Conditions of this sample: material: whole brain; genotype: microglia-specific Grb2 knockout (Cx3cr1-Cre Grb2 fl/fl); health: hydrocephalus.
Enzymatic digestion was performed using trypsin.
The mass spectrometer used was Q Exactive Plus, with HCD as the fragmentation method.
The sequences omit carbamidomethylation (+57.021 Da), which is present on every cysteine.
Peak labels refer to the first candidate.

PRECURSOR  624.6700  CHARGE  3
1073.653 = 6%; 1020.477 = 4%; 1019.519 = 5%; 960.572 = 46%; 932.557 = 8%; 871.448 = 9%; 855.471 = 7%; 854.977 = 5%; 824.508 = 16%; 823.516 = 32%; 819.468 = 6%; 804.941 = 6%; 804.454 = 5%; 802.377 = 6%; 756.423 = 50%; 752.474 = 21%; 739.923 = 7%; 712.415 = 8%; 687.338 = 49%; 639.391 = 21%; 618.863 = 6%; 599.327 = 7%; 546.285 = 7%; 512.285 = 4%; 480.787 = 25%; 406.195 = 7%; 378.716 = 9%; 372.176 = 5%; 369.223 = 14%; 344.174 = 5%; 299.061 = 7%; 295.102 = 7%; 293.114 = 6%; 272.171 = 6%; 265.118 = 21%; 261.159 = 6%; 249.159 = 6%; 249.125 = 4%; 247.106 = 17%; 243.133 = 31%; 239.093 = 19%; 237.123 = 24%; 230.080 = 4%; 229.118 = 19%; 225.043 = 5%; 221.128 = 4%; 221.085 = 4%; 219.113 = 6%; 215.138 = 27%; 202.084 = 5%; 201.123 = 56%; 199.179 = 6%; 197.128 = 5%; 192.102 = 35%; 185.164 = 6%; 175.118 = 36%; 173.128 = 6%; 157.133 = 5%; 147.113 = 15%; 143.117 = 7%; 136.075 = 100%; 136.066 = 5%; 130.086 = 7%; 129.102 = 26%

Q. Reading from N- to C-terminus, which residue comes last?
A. Residue: arginine (R).

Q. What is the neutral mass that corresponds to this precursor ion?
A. 1870.988 Da, calculated as (m/z − 1.00728) × 3.

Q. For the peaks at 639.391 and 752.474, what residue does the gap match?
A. Difference 113.083, in line with leucine or isoleucine (L/I) (residue mass 113.084).

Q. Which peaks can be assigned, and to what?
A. 175.118 = y1, 639.391 = y5, 752.474 = y6, 823.516 = y7, 960.572 = y8, 480.787 = y8 2+, 1073.653 = y9, 618.863 = y10 2+, 739.923 = y12 2+, 804.454 = y13 2+, 854.977 = y14 2+, 265.118 = b2, 261.159 = y4-NH3 2+, 247.106 = b2-H2O, 237.123 = a2, 372.176 = int ELE, 406.195 = int LEY, 136.075 = imm. Y, 855.471 = y14 2+ M+1

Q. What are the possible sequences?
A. YTELEYIHALTLLHR
Assignment confidence: 99%
Also possible: n/a

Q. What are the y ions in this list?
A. y1, y5, y6, y7, y8, y9, y10, y12, y13 and y14.

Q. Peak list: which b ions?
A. b2.

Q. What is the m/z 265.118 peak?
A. m/z 265.118 = b2; the first 2 residues (YT), charge 1+.